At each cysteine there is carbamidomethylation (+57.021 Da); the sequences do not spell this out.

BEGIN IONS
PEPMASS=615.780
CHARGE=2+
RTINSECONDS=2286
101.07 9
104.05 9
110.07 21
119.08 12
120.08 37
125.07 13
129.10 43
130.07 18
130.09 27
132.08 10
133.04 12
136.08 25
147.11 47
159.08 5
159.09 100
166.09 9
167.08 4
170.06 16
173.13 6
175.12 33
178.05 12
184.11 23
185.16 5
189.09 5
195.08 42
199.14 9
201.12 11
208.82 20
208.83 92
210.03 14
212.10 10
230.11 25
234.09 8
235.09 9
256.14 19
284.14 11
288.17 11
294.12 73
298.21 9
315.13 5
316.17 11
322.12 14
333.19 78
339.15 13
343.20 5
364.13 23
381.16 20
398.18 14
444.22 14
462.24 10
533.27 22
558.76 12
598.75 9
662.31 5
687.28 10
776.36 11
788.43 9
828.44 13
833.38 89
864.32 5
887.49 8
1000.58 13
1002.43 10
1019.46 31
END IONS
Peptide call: NPWGNEAEWK
Match probability: 99%
PTMs: none | Formula: C56H75N15O17 | Monoisotopic mass: 1229.5465 Da | Matched intensity: 50% | Bond coverage: 9 of 9 | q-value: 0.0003 | Neutral mass: 1229.545 Da
Labelled peaks: 129.10 [y1-H2O]; 130.09 [y1-NH3]; 147.11 [y1]; 159.09 [immonium W]; 184.11 [a2]; 195.08 [b2-NH3]; 212.10 [b2]; 256.14 [PW-CO internal]; 284.14 [PW internal]; 315.13 [NEA internal]; 316.17 [y2-NH3]; 333.19 [y2]; 381.16 [b3-NH3]; 398.18 [b3]; 444.22 [y3-H2O]; 462.24 [y3]; 533.27 [y4]; 558.76 [y9^2+]; 662.31 [y5]; 776.36 [y6]; 833.38 [y7]; 1002.43 [y8-NH3]; 1019.46 [y8]

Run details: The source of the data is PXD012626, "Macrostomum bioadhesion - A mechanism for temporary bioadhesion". Sample: Macrostomum lignano. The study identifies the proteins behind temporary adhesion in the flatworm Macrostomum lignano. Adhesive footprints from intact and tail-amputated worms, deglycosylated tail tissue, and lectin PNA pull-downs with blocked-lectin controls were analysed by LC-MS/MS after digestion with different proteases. The sample: strain: DV1; material: tail tissue; extract: deglycosylated. Enzyme used for proteolysis: trypsin. These are HCD spectra acquired on Q Exactive.